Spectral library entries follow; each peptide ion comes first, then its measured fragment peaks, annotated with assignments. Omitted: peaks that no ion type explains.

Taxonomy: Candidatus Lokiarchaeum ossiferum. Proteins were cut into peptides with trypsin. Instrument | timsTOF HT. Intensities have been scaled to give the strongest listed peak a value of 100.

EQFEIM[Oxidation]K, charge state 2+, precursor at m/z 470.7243
240.101 [16] (b2-H2O)
277.117 [16] (internal-FE)
294.147 [47] (y2)
343.231 [26] (y3-CH4SO)
387.163 [39] (b3-H2O)
397.200 [29] (y6-H2O++)
406.205 [7] (y6++)
407.232 [47] (y3)
518.265 [33] (y4-H2O)
536.275 [73] (y4)
537.238 [11] (internal-FEIM[Oxidation])
619.347 [73] (y5-CH4SO)
683.343 [100] (y5)
794.382 [23] (y6-NH3)
P(correct): 0.99